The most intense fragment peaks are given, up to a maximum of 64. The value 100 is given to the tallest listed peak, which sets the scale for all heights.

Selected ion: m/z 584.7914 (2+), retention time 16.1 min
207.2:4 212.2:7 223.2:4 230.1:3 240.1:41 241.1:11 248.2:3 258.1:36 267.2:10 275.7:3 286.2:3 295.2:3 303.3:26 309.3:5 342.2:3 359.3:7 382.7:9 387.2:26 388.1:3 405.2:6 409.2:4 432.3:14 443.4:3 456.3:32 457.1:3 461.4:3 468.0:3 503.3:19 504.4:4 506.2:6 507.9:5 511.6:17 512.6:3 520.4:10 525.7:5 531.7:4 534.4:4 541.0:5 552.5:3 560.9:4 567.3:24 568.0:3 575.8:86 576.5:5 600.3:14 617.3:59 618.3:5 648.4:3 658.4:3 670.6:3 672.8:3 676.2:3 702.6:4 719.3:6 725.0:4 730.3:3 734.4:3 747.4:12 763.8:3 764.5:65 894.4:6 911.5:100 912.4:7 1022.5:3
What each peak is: 303.3 y(2) +KR | 432.3 y(3) +E | 503.3 y(4) +A | 617.3 y(5) +N | 764.5 y(6) +F | 382.7 y(6)++ | 911.5 y(7) +F | 456.3 y(7)++ | 520.4 y(8)++ +Q | 258.1 b(2) +EQ | 405.2 b(3) +F | 286.2 y(2)-NH3 | 600.3 y(5)-NH3 | 747.4 y(6)-NH3 | 894.4 y(7)-NH3 | 1022.5 y(8)-NH3 | 240.1 b(2)-H2O | 387.2 b(3)-H2O | 534.4 b(4)-H2O | 648.4 b(5)-H2O | 719.3 b(6)-H2O | 230.1 a(2) | 575.8 p-H2O++ | 504.4 y(4) isotope | 618.3 y(5) isotope | 912.4 y(7) isotope
Candidate: EQFFNAEKR (firm, 99%)
Modifications: none | Precursor error: +0.8 ppm | Bonds covered: 7 of 8 | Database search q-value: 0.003

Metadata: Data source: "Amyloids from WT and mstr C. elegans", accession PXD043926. This sample is of Caenorhabditis elegans origin. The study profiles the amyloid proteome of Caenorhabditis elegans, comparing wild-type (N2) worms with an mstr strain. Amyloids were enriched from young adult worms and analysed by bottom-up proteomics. Sample details: strain: N2; genotype: wild type; material: whole worms; time: young adult; extract: amyloid enrichment (water-recovered, NaCl-precipitated insoluble fraction). Proteolysis: trypsin. Recorded with HCD fragmentation (instrument: Orbitrap Fusion Lumos). Expect fragment mass errors of up to 0.5 m/z.